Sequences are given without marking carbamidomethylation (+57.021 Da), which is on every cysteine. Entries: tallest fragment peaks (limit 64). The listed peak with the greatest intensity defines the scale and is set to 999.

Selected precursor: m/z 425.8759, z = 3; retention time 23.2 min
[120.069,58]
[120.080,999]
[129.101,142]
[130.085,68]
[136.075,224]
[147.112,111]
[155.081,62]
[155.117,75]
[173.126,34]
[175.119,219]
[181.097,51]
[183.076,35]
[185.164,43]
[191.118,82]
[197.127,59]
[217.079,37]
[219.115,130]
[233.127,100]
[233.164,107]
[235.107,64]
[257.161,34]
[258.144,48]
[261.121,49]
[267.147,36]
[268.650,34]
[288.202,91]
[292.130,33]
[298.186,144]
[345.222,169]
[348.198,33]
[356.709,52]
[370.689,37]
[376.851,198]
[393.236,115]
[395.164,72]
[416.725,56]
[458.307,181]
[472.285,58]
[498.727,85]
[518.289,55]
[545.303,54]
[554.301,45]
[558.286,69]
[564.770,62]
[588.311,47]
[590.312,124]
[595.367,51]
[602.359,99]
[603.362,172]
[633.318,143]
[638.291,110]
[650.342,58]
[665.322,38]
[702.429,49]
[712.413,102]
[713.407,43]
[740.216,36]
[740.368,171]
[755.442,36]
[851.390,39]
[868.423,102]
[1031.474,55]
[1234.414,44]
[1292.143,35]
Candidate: FPYQGEEHIR
Est. probability: 0.99
Also possible: none found
Modifications: none
Calculated monoisotopic mass: 1274.6044 Da
Precursor mass error: +1.2 ppm
From protein: UDP-N-acetylglucosamine--peptide N-acetylglucosaminyltransferase (ogt-1, O18158)
Stretches of unproven order: G5-E6, E7-H8
Peaks accounted for: 175.119 [y(1)], 288.202 [y(2)], 554.301 [y(4)], 740.368 [y(6)], 370.689 [y(6)^2], 868.423 [y(7)], 1031.474 [y(8)], 564.770 [y(9)^2], 376.851 [y(9)^3], 268.650 [y(4)-H2O^2], 851.390 [y(7)-NH3], 120.080 [imm. F], 136.075 [imm. Y]

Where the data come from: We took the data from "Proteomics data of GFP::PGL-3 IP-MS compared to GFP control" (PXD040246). Organism of origin: Caenorhabditis elegans. Sample details: material: embryos; treatment: heat stress (26 °C); extract: GFP-Trap immunoprecipitation. Digestion: trypsin. Instrument: Orbitrap Exploris 480; fragmentation: HCD.